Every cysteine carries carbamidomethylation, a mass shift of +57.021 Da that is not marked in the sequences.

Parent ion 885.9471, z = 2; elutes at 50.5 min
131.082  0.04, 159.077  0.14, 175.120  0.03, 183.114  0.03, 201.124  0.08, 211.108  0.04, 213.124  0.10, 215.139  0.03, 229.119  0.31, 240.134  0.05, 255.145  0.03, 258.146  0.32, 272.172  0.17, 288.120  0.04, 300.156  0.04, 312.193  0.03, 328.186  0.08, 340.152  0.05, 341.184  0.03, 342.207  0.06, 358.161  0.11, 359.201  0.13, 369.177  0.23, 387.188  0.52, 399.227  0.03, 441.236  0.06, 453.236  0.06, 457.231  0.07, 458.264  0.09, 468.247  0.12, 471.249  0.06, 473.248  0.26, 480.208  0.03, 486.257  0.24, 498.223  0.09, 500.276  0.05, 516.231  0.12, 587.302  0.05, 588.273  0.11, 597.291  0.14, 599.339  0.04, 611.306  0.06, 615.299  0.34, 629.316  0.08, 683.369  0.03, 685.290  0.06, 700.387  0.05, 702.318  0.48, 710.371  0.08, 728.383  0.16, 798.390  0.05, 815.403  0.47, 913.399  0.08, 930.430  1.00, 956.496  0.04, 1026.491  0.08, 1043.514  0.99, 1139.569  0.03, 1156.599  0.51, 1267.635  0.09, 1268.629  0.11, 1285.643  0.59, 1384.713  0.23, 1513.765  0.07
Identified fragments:
175.12,y(1) +R
272.17,y(2) +P
359.20,y(3) +S
473.25,y(4) +N
588.27,y(5) +D
702.32,y(6) +N
815.40,y(7) +I
930.43,y(8) +D
1043.51,y(9) +L
1156.60,y(10) +I
1285.64,y(11) +E
1384.71,y(12) +V
1513.77,y(13) +E
159.08,b(2) +SA
258.15,b(3) +V
387.19,b(4) +E
486.26,b(5) +V
615.30,b(6) +E
728.38,b(7) +I
956.50,b(9) +LD
255.15,y(2)-NH3
685.29,y(6)-NH3
913.40,y(8)-NH3
1026.49,y(9)-NH3
1139.57,y(10)-NH3
1267.64,y(11)-H2O
240.13,b(3)-H2O
369.18,b(4)-H2O
468.25,b(5)-H2O
597.29,b(6)-H2O
710.37,b(7)-H2O
131.08,a(2)
458.26,a(5)
587.30,a(6)
700.39,a(7)
201.12,int. VE-CO
211.11,int. VE-H2O
229.12,int. VE
300.16,int. AVE
328.19,int. VEV
340.15,int. EVE-H2O
358.16,int. EVE
399.23,int. AVEV
457.23,int. VEVE
471.25,int. EVEI
1268.63,y(11)-H2O+i
Suggested sequence: SAVEVEILDINDNSPR
Assignment confidence: 99%
Modifications: none
Monoisotopic mass: 1769.8796 Da
Mass error: +0.1 ppm
Intensity explained: 90%
From protein: Protocadherin alpha-C2 (PCDHAC2, Q9Y5I4)
Taxon: Homo sapiens
Measured neutral mass: 1769.880 Da
Residues the ladder does not order: S1-A2

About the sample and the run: Organism of origin: Homo sapiens. Which fragmentation method? HCD.